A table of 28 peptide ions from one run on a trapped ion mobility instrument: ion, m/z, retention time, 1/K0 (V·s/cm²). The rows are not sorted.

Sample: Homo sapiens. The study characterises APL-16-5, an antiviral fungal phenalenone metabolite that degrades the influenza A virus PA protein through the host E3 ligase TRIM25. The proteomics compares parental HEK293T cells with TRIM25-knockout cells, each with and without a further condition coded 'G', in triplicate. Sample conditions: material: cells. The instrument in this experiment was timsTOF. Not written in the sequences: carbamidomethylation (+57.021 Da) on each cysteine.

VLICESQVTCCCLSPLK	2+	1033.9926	53.7	1.207
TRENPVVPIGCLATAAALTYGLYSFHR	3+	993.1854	83.5	1.247
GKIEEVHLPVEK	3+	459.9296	25.0	0.795
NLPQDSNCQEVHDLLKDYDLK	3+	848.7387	52.4	1.026
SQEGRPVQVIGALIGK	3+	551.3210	53.4	0.847
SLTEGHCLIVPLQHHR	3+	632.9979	28.1	0.924
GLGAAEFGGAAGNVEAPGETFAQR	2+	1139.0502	52.9	1.237
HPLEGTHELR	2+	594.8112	7.8	0.962
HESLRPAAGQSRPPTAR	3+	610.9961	7.2	0.927
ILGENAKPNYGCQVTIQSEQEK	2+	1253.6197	30.3	1.272
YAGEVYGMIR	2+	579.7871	38.6	0.899
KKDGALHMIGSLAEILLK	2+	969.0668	76.0	1.229
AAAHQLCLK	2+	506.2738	10.7	0.887
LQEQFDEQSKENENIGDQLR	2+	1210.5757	31.6	1.285
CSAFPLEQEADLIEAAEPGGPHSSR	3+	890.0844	69.0	1.074
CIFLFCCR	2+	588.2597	59.5	0.896
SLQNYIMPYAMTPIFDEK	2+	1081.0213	82.6	1.230
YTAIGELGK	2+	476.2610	27.4	0.838
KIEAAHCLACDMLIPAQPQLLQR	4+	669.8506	58.5	0.910
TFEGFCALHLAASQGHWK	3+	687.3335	53.8	0.980
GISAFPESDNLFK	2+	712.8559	59.9	0.993
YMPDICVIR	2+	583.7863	50.6	0.896
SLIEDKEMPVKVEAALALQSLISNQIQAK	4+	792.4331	81.5	0.915
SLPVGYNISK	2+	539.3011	33.3	0.869
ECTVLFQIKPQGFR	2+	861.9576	54.8	1.122
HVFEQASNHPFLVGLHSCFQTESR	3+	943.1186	44.9	1.042
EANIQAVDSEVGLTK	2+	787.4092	39.8	1.057
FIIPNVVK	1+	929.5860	55.2	1.139